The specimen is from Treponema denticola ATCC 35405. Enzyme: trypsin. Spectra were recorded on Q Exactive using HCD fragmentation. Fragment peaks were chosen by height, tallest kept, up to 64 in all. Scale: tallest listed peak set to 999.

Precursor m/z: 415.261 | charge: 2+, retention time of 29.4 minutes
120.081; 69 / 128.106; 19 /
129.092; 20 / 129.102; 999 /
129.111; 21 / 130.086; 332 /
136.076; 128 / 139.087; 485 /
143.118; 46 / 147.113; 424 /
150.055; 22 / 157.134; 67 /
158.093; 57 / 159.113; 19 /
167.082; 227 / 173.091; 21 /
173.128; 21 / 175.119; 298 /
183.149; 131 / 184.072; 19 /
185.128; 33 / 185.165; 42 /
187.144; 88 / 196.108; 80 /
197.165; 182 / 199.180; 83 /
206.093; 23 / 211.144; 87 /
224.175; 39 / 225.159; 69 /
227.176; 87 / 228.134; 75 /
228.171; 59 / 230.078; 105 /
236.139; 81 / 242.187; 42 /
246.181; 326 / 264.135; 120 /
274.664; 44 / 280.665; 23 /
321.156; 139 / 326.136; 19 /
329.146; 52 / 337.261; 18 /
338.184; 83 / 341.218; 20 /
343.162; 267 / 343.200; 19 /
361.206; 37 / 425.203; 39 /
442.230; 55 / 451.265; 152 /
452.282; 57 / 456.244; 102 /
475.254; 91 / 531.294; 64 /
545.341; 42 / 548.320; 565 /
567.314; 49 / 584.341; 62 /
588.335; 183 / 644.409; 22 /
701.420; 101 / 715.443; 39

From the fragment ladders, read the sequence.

For the precursor at m/z 415.261 in charge state 2+, the neutral mass is 828.507 Da.

y series, C-terminal residue first, counted from water plus a proton (19.018):
y1 147.113: +128.095 = K
y2 246.181: +99.068 = V
y3 361.206: +115.025 = D
y4 475.254: +114.048 = N
y5 588.335: +113.081 = L/I
y6 701.420: +113.085 = L/I
Beyond the last y ion, up to the whole peptide (MH+): 128.09 = K

Beginning at a proton (1.007), read the b ions from the N-terminus:
b2 242.187: +241.180 = tentatively K + L/I, order unknown
b ion 584.341: +342.154 = unidentified residues
From: last b ion; to: whole peptide (MH+ - H2O); difference: 227.16 = tentatively K + V, order unknown

The peptide matched here is KLLNDVK; its mass is calculated as 828.507 Da. Caveat: nothing in these steps tells L from I.

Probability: 99%
Annotated peaks: 129.102: y1-18, 130.086: y1-17, 147.113: y1, 224.175: b2-18, 225.159: b2-17, 228.171: y2-18, 242.187: b2, 246.181: y2, 329.146: internal NDV, 337.261: b3-18, 341.218: internal LLN, 343.162: internal LND, 343.200: y3-18, 361.206: y3, 442.230: internal LNDV, 452.282: b4-17, 456.244: internal LLND, 475.254: y4, 567.314: b5-17, 584.341: b5, 588.335: y5, 701.420: y6